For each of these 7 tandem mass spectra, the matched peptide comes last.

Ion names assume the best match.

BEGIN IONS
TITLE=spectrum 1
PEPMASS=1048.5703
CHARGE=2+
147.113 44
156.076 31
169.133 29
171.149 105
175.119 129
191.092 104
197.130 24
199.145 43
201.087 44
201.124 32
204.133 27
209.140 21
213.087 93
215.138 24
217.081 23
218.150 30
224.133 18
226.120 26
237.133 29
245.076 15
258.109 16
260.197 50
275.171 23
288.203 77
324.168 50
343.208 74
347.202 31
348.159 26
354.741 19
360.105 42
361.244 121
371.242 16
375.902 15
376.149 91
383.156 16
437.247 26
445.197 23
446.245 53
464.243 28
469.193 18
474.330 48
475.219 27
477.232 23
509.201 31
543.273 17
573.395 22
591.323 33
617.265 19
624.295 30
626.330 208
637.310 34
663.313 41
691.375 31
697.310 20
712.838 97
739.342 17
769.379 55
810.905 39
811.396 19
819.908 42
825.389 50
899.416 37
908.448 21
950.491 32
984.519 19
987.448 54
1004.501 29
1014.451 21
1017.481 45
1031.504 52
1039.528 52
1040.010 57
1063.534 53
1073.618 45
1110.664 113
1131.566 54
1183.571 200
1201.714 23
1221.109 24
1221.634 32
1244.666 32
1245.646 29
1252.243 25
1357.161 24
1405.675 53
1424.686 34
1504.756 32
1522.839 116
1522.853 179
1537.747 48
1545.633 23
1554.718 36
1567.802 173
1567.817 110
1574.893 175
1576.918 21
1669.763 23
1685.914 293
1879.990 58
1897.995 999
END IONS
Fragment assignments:
m/z 147.113: y1 +K
m/z 260.197: y2 +L
m/z 361.244: y3 +T
m/z 474.330: y4 +I
m/z 573.395: y5 +V
m/z 1073.618: y9
m/z 1201.714: y10 +K
m/z 1522.853: y13 +PSH
m/z 1685.914: y14 +Y
m/z 1897.995: y16 +PD
m/z 199.145: b2 +VV
m/z 1879.990: y16-H2O
m/z 171.149: a2
m/z 348.159: int(YPS)
m/z 376.149: int(PDY)
m/z 475.219: int(VPDY)
Putative IDs:
- VVPDYPSHKEELEVITLK [99%]

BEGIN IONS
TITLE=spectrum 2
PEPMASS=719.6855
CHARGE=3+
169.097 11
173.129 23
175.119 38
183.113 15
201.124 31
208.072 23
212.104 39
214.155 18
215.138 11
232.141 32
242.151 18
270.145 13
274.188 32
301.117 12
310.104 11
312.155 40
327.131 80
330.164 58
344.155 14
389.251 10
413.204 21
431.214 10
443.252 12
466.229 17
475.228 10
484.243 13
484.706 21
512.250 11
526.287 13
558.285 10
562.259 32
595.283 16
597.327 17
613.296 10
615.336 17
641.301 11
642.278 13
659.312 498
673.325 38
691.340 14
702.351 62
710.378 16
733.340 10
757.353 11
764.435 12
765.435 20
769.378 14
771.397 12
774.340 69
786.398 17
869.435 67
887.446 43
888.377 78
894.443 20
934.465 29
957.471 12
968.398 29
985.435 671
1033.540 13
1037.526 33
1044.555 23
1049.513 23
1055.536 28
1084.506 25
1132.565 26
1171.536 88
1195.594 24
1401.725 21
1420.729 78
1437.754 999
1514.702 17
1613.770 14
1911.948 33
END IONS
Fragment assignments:
m/z 175.119: y1 +R
m/z 232.141: y2 +G
m/z 475.228: y4 +NE
m/z 562.259: y5 +S
m/z 659.312: y6 +P
m/z 774.340: y7 +D
m/z 888.377: y8 +N
m/z 985.435: y9 +P
m/z 1084.506: y10 +V
m/z 1171.536: y11 +S
m/z 201.124: b2 +LS
m/z 330.164: b3 +E
m/z 443.252: b4 +L
m/z 615.336: b6 +TA
m/z 786.398: b8 +GN
m/z 887.446: b9 +T
m/z 344.155: y3-NH3
m/z 641.301: y6-H2O
m/z 484.706: y9-NH3^2+
m/z 183.113: b2-H2O
m/z 312.155: b3-H2O
m/z 526.287: b5-H2O
m/z 597.327: b6-H2O
m/z 769.378: b8-NH3
m/z 869.435: b9-H2O
m/z 1055.536: b11-H2O
m/z 173.129: a2
m/z 212.104: int(PN)
m/z 215.138: int(LT)
m/z 301.117: int(NEG)
m/z 327.131: int(PND)
m/z 431.214: int(SELT)
Putative IDs:
- LSELTAGNTVSVPNDPSNEGR [99%]

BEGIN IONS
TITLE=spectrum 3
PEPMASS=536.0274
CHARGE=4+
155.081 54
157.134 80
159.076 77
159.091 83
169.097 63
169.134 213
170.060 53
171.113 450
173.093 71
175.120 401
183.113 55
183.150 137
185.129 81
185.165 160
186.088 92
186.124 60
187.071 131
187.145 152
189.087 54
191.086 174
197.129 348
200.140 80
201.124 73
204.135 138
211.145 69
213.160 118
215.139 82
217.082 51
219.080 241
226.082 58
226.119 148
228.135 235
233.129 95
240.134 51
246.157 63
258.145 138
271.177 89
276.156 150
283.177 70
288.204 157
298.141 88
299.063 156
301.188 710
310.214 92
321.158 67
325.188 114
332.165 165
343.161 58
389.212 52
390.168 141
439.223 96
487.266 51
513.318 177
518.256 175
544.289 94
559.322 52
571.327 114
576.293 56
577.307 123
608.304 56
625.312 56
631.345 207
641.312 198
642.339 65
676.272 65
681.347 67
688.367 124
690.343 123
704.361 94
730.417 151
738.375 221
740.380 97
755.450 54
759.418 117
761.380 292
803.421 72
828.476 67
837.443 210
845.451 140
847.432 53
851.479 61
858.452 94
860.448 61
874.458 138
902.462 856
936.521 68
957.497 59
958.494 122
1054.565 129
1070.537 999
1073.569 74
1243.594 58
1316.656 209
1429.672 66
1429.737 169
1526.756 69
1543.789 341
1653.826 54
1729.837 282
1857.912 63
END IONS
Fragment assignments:
m/z 204.135: y2 +GK
m/z 301.188: y3 +P
m/z 487.266: y4 +W
m/z 544.289: y5 +G
m/z 681.347: y6 +H
m/z 738.375: y7 +G
m/z 837.443: y8 +V
m/z 936.521: y9 +V
m/z 1073.569: y10 +H
m/z 1316.656: y12 +NE
m/z 1429.737: y13 +L
m/z 1543.789: y14 +N
m/z 1729.837: y16 +GE
m/z 1857.912: y18 +GA
m/z 171.113: b2 +LG
m/z 186.124: y2-H2O
m/z 283.177: y3-H2O
m/z 1526.756: y14-NH3
m/z 186.088: int(GAG)
m/z 228.135: int(GLG)
m/z 159.091: imm(W)
Putative IDs:
- LGLGAGENLNEHVVGHGWPGK [99%]

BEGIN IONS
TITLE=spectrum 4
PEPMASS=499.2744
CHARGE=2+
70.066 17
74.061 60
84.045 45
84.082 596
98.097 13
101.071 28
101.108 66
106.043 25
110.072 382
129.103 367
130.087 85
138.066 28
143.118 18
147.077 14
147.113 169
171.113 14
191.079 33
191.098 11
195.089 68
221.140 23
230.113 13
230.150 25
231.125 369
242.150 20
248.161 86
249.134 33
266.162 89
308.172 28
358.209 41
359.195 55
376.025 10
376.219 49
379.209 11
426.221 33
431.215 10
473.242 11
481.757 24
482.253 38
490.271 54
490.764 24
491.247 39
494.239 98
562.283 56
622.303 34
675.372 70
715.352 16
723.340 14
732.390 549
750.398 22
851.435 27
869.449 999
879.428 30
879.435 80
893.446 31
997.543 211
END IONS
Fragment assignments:
m/z 147.113: y1 +K
m/z 248.161: y2 +T
m/z 376.219: y3 +Q
m/z 491.247: y4 +D
m/z 562.283: y5 +A
m/z 675.372: y6 +L
m/z 732.390: y7 +G
m/z 869.449: y8 +H
m/z 266.162: b2 +KH
m/z 750.398: b7
m/z 851.435: b8 +T
m/z 426.221: b8^2+
m/z 129.103: y1-H2O
m/z 130.087: y1-NH3
m/z 230.150: y2-H2O
m/z 358.209: y3-H2O
m/z 359.195: y3-NH3
m/z 473.242: y4-H2O
m/z 249.134: b2-NH3
m/z 101.108: a1
m/z 490.271: parent-H2O^2+
m/z 490.764: parent-NH3^2+
m/z 997.543: parent
m/z 143.118: int(GL-CO)
m/z 171.113: int(GL)
m/z 195.089: int(HG)
m/z 230.113: int(QT)
m/z 242.150: int(GLA)
m/z 308.172: int(HGL)
m/z 379.209: int(HGLA)
m/z 74.061: imm(T)
m/z 84.045: imm(Q-NH3)
m/z 84.082: imm(K-NH3)
m/z 101.071: imm(Q)
m/z 110.072: imm(H)
Putative IDs:
- KHGLADQTK [99%]

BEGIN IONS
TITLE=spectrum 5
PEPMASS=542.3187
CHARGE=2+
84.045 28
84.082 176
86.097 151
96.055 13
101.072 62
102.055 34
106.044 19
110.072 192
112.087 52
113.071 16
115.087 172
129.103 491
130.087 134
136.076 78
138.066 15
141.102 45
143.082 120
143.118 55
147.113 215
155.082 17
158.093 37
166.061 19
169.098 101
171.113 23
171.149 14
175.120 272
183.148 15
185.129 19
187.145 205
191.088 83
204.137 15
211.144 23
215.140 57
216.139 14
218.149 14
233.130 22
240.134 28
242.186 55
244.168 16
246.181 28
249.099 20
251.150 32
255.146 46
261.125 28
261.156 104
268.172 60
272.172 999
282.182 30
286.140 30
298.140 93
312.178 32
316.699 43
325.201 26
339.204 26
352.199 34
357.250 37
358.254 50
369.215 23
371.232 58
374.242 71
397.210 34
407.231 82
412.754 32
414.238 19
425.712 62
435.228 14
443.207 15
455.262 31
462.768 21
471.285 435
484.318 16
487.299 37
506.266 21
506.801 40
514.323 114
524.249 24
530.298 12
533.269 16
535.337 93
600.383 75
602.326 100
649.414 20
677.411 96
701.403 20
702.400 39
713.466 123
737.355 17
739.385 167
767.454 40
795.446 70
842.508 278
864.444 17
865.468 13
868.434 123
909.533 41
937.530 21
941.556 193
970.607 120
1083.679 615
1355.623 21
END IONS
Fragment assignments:
m/z 147.113: y1 +K
m/z 407.231: y3 +PY
m/z 941.556: y8
m/z 471.285: y8^2+
m/z 506.801: y9^2+ +A
m/z 143.082: b2 +AA
m/z 240.134: b3 +P
m/z 677.411: b7
m/z 339.204: b7^2+
m/z 937.530: b9 +PY
m/z 129.103: y1-H2O
m/z 130.087: y1-NH3
m/z 414.238: y7-NH3^2+
m/z 462.768: y8-NH3^2+
m/z 115.087: a2
m/z 649.414: a7
m/z 909.533: a9
m/z 325.201: int(PAR)
m/z 535.337: int(PARPL)
m/z 84.082: imm(K-NH3)
m/z 86.097: imm(L/I)
m/z 112.087: imm(R-NH3)
m/z 136.076: imm(Y)
Putative IDs:
- AAPARPLPYK [90%]

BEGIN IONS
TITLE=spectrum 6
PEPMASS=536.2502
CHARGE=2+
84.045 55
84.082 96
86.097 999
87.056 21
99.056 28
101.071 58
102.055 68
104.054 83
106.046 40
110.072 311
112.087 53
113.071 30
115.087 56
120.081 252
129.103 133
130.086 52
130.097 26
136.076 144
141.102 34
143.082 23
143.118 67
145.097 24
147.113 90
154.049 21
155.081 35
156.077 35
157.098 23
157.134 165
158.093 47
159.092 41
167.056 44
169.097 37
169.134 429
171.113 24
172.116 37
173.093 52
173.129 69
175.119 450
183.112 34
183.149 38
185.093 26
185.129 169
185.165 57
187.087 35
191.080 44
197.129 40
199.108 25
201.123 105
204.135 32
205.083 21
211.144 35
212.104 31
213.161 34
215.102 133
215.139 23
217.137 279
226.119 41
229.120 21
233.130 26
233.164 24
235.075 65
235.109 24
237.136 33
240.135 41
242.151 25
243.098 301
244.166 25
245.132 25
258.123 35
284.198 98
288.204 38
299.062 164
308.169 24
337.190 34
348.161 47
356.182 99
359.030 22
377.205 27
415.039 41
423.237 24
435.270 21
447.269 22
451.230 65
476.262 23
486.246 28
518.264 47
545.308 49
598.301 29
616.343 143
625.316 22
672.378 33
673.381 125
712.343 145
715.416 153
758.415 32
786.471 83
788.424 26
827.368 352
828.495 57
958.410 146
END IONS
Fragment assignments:
m/z 175.119: y1 +R
m/z 451.230: y3 +FE
m/z 598.301: y4 +F
m/z 712.343: y5 +N
m/z 827.368: y6 +D
m/z 958.410: y7 +M
m/z 245.132: b2 +LM
m/z 158.093: y1-NH3
m/z 348.161: y5-NH3^2+
m/z 217.137: a2
m/z 84.045: imm(E-H2O)
m/z 86.097: imm(L/I)
m/z 87.056: imm(N)
m/z 102.055: imm(E)
m/z 104.054: imm(M)
m/z 112.087: imm(R-NH3)
m/z 120.081: imm(F)
Putative IDs:
- LMDNFFER [99%]

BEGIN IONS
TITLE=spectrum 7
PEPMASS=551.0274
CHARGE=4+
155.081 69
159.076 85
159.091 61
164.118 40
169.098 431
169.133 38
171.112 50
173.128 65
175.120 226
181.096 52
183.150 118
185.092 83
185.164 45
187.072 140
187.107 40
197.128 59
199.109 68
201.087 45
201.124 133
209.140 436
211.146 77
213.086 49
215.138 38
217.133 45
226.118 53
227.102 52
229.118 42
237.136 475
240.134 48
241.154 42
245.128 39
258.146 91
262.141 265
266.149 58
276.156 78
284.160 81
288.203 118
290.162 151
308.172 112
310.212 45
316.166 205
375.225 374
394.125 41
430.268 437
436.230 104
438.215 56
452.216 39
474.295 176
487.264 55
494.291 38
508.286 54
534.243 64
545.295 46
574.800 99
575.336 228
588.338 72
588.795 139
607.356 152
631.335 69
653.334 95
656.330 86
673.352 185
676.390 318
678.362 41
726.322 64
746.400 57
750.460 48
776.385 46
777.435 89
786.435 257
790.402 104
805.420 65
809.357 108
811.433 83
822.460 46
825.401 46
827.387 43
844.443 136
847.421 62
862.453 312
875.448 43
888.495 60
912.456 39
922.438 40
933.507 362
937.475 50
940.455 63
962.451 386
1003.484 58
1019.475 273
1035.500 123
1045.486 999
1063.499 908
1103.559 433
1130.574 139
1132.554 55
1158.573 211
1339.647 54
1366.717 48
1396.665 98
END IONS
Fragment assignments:
m/z 262.141: y2 +DK
m/z 375.225: y3 +L
m/z 474.295: y4 +V
m/z 575.336: y5 +T
m/z 676.390: y6 +T
m/z 862.453: y8 +GE
m/z 237.136: b2 +HV
m/z 308.172: b3 +A
m/z 790.402: b7
m/z 847.421: b8 +G
m/z 962.451: b9 +D
m/z 1063.499: b10 +T
m/z 588.795: b11^2+ +L
m/z 1339.647: b12 +Y
m/z 1396.665: b13 +G
m/z 844.443: y8-H2O
m/z 290.162: b3-H2O
m/z 1045.486: b10-H2O
m/z 1158.573: b11-H2O
m/z 209.140: a2
m/z 1035.500: a10
m/z 159.076: int(GE-CO)
m/z 169.098: int(AP)
m/z 171.112: int(VA)
m/z 173.128: int(TV-CO)
m/z 181.096: int(PT-H2O)
m/z 187.072: int(GE)
m/z 197.128: int(TL-H2O)
m/z 199.109: int(PT)
m/z 201.124: int(TV)
m/z 215.138: int(TL)
m/z 229.118: int(LD)
Putative IDs:
- HVAPTFHGDTLYGETTVLDK [99%]

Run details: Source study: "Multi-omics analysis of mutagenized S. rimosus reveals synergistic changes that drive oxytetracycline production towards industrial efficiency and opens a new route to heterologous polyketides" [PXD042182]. The biological source of the sample is Streptomyces rimosus subsp. rimosus. Proteolytic enzyme: trypsin. The data come from Q Exactive HF. Fragments with a clear isotope pattern were recalculated as singly charged ions.